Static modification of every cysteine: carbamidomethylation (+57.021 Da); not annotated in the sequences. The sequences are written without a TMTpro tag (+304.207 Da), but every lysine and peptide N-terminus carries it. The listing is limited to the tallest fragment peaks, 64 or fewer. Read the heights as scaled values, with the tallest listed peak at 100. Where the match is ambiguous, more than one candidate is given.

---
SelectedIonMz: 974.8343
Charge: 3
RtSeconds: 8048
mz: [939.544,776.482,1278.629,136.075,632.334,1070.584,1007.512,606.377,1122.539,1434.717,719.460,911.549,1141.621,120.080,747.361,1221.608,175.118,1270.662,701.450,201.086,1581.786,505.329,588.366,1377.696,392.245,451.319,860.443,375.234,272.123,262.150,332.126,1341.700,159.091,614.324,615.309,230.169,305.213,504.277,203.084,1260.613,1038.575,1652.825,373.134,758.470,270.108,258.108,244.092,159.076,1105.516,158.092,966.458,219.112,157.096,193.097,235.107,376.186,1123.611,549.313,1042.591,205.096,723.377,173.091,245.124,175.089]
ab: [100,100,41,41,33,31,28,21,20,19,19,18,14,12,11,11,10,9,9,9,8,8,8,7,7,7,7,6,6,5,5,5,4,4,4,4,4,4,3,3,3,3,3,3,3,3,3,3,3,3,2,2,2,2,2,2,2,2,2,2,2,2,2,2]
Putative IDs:
1) SLTLGYMAEAFGVGVDFIDQELSR | 0.99
Molecular formula: C125[13C]7H205N29[15N]2O41S; Precursor mass error: +0.2 ppm; Matched intensity: 95%; Bonds covered: 23 of 23; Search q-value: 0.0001; Protein: 26S proteasome non-ATPase regulatory subunit 6 (Psmd6, Q99JI4); Location: 313-336; Residues the ladder does not order: none
Peak assignments: y1 175.118 | y2 262.150 | y3 375.234 | y4 504.277 | y5 632.334 | y6 747.361 | y7 860.443 | y8 1007.512 | y9 1122.539 | y10 1221.608 | y11 1278.629 | y12 1377.696 | y13 1434.717 | y14 1581.786 | y15 1652.825 | b1 392.245 | b2 505.329 | b3 606.377 | b4 719.460 | b5 776.482 | b6 939.544 | b7 1070.584 | b8 1141.621 | b9 1270.662 | b10 1341.700 | y1-NH3 158.092 | y2-NH3 245.124 | y5-H2O 614.324 | y5-NH3 615.309 | y9-NH3 1105.516 | y11-H2O 1260.613 | b3-H2O 588.366 | b4-H2O 701.450 | b5-H2O 758.470 | b8-H2O 1123.611 | a6 911.549 | a7 1042.591 | int GV 157.096 | int AE-CO 173.091 | int MA-CO 175.089 | int AE 201.086 | int MA 203.084 | int FG 205.096 | int AF 219.112 | int DQ 244.092 | int QE 258.108 | int AEA 272.123 | int MAE 332.126 | int DQE 373.134 | int DFI 376.186 | imm(F) 120.080 | imm(Y) 136.075 | whole tag 305.213

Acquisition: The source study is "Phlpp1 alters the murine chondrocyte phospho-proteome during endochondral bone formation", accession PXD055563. Source species: Mus musculus. Recorded for this sample: material: chondrocytes; extract: total protein (unenriched); fraction: 12. Proteins were proteolysed with trypsin. The instrument in this experiment was Orbitrap Fusion Lumos.